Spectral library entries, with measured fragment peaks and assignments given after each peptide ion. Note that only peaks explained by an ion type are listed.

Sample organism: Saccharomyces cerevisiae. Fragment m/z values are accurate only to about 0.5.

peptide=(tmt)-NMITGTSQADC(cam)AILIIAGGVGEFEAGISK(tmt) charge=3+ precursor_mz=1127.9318
mass_to_charge: 910.42, RelativeIntensity: 999, ann: b15²⁺
mass_to_charge: 966.98, RelativeIntensity: 822, ann: b16²⁺
mass_to_charge: 853.83, RelativeIntensity: 659, ann: b14²⁺
mass_to_charge: 1166.71, RelativeIntensity: 604, ann: y9
mass_to_charge: 1002.53, RelativeIntensity: 594, ann: b17²⁺
mass_to_charge: 463.45, RelativeIntensity: 589, ann: y2
mass_to_charge: 1108.93, RelativeIntensity: 505, ann: b20²⁺
mass_to_charge: 633.56, RelativeIntensity: 489, ann: y4
mass_to_charge: 1167.88, RelativeIntensity: 337, ann: y9 13C
mass_to_charge: 704.63, RelativeIntensity: 323, ann: y5
mass_to_charge: 1504.09, RelativeIntensity: 301, ann: b28²⁺
mass_to_charge: 1109.77, RelativeIntensity: 279, ann: y8
mass_to_charge: 1030.99, RelativeIntensity: 254, ann: b18²⁺
mass_to_charge: 980.71, RelativeIntensity: 245, ann: y7
mass_to_charge: 1379.77, RelativeIntensity: 236, ann: y12
mass_to_charge: 833.63, RelativeIntensity: 222, ann: y6
mass_to_charge: 1592.78, RelativeIntensity: 222, ann: b13
mass_to_charge: 376.38, RelativeIntensity: 202, ann: y1
mass_to_charge: 1380.76, RelativeIntensity: 168, ann: y12 13C
mass_to_charge: 1322.71, RelativeIntensity: 163, ann: y11
mass_to_charge: 1593.75, RelativeIntensity: 157, ann: b13 13C
mass_to_charge: 1110.81, RelativeIntensity: 127, ann: y8 13C
mass_to_charge: 740.73, RelativeIntensity: 125, ann: b12²⁺
mass_to_charge: 576.53, RelativeIntensity: 121, ann: y3
mass_to_charge: 981.85, RelativeIntensity: 112, ann: y7 13C
mass_to_charge: 588.50, RelativeIntensity: 110, ann: b3
mass_to_charge: 1202.06, RelativeIntensity: 100, ann: b22²⁺
mass_to_charge: 1340.14, RelativeIntensity: 98, ann: b24²⁺
mass_to_charge: 1323.76, RelativeIntensity: 98, ann: y11 13C
mass_to_charge: 634.73, RelativeIntensity: 97, ann: y4 13C
mass_to_charge: 464.50, RelativeIntensity: 79, ann: y2 13C
mass_to_charge: 847.64, RelativeIntensity: 78, ann: b6
mass_to_charge: 1265.72, RelativeIntensity: 78, ann: y10
mass_to_charge: 705.65, RelativeIntensity: 75, ann: y5 13C
mass_to_charge: 834.81, RelativeIntensity: 74, ann: y6 13C
mass_to_charge: 689.52, RelativeIntensity: 72, ann: b4
mass_to_charge: 1450.82, RelativeIntensity: 71, ann: y13
mass_to_charge: 1062.60, RelativeIntensity: 61, ann: b8
Reliability: 0.99

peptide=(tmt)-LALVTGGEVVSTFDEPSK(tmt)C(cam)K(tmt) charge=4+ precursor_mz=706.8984
mass_to_charge: 584.99, RelativeIntensity: 999, ann: b10²⁺
mass_to_charge: 829.21, RelativeIntensity: 873, ann: y10²⁺
mass_to_charge: 535.50, RelativeIntensity: 864, ann: b9²⁺
mass_to_charge: 661.56, RelativeIntensity: 811, ann: y7²⁺
mass_to_charge: 735.16, RelativeIntensity: 779, ann: y8²⁺
mass_to_charge: 878.80, RelativeIntensity: 515, ann: y11²⁺
mass_to_charge: 670.06, RelativeIntensity: 483, ann: b12-H2O²⁺
mass_to_charge: 539.45, RelativeIntensity: 446, ann: y5²⁺
mass_to_charge: 785.65, RelativeIntensity: 390, ann: y9²⁺
mass_to_charge: 743.35, RelativeIntensity: 272, ann: b13-H2O²⁺
mass_to_charge: 628.61, RelativeIntensity: 258, ann: b11²⁺
mass_to_charge: 485.84, RelativeIntensity: 183, ann: b8²⁺
mass_to_charge: 970.63, RelativeIntensity: 176, ann: b8
mass_to_charge: 603.78, RelativeIntensity: 137, ann: y6²⁺
mass_to_charge: 619.29, RelativeIntensity: 131, ann: y12³⁺ or b11-H2O²⁺
mass_to_charge: 626.47, RelativeIntensity: 82, ann: b4
mass_to_charge: 1069.84, RelativeIntensity: 75, ann: b9
mass_to_charge: 784.61, RelativeIntensity: 57, ann: b6
mass_to_charge: 1168.63, RelativeIntensity: 54, ann: b10
mass_to_charge: 1169.46, RelativeIntensity: 51, ann: b10 13C
mass_to_charge: 971.77, RelativeIntensity: 37, ann: b8 13C
mass_to_charge: 627.45, RelativeIntensity: 32, ann: b4 13C
mass_to_charge: 527.55, RelativeIntensity: 26, ann: b3
Reliability: 0.99